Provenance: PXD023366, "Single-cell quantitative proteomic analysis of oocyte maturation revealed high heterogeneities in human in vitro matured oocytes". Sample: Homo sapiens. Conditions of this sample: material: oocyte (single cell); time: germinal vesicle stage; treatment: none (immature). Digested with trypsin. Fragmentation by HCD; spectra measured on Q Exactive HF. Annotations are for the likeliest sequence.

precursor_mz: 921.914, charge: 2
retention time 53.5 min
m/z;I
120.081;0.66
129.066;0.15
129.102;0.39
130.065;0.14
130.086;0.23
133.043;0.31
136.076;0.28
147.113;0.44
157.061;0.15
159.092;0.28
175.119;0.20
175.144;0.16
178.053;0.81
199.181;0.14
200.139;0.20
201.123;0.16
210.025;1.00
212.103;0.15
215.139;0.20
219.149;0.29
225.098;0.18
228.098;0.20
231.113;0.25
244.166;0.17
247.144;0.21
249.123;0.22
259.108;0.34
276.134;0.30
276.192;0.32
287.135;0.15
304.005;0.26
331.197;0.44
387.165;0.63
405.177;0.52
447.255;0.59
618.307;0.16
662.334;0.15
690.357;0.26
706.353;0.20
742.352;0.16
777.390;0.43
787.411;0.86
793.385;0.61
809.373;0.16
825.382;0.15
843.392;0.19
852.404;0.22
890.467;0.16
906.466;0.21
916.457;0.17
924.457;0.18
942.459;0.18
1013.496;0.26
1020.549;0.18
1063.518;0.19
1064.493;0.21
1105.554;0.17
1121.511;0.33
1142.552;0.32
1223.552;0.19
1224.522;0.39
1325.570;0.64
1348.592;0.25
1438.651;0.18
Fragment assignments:
147.113  y1
331.197  y3
618.307  y6
852.404  y8
1064.493  y10
1121.511  y11
1224.522  y12
1325.570  y13
1438.651  y14
405.177  b3
129.102  y1-H2O
130.086  y1-NH3
259.108  b2-H2O
387.165  b3-H2O
249.123  a2
120.081  imm. F
Putative peptide: EFQITCGPDSFATDPSK (0.99)
Modified residues: none
Formula: C80H119N19O29S
Calculated mass: 1841.8142 Da
Matched intensity: 32%
Backbone bonds with an ion: 9 of 16
Protein match: Presequence protease, mitochondrial (PITRM1, Q5JRX3)
Position in protein: 308-324
Species: Homo sapiens